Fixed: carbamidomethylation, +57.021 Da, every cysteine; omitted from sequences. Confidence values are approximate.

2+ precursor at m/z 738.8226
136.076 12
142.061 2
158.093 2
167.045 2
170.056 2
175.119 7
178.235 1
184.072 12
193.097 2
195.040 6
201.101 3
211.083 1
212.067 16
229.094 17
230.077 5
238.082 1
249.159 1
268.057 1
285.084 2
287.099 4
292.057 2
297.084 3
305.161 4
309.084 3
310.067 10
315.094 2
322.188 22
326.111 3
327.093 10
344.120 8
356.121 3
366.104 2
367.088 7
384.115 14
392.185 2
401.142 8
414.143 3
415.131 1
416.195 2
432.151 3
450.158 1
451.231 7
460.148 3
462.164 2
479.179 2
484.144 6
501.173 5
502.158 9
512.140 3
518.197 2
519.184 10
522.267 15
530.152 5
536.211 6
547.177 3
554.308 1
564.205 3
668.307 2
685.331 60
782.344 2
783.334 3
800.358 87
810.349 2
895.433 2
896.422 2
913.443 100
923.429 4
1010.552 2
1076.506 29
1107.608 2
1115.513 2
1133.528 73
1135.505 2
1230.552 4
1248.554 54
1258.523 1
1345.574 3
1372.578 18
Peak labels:
y1+ 175.119
y2+ 322.188
y3+ 451.231
y4+ 522.267
y5+ 685.331
y6+ 800.358
y7+ 913.443
y8+ 1076.506
y9+ 1133.528
y10+ 1248.554
b2+ 229.094
b3+ 344.120
b4+ 401.142
b5+ 564.205
y1-NH3+ 158.093
y2-NH3+ 305.161
y5-NH3+ 668.307
y6-H2O+ 782.344
y6-NH3+ 783.334
y7-H2O+ 895.433
y7-NH3+ 896.422
y9-H2O+ 1115.513
y10-H2O+ 1230.552
y11-NH3+ 1345.574
b2-H2O+ 211.083
b2-NH3+ 212.067
b3-H2O+ 326.111
b3-NH3+ 327.093
b4-NH3+ 384.115
b5-NH3+ 547.177
a2+ 201.101
a5+ 536.211
internal-ND 230.077
internal-NDG 287.099
internal-YID 392.185
internal-DYAE 479.179
imm Y 136.076
Top candidate: NNDGYIDYAEFR
ID confidence: almost certain, 99%
Modifications: none
Monoisotopic mass: 1475.6317 Da
Precursor error: -0.7 ppm
Cleavages seen: 10 of 11
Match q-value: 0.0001
Protein: Multiple coagulation factor deficiency protein 2 homolog isoform X4 (LOC113509022, A0A7E5X4C5)
Species: Trichoplusia ni

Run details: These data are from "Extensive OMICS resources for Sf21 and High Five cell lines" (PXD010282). Species listed for the study: Spodoptera frugiperda and Trichoplusia ni. Sample details: strain: High Five; material: cells; extract: tryptic peptides, high pH reversed-phase prefractionated; method: MaxQuant Andromeda peak list, HCD FTMS. The peptides come from proteins digested with trypsin. These are deconvoluted peaks, so an ion of higher charge, the precursor included, can appear at its 1+ m/z.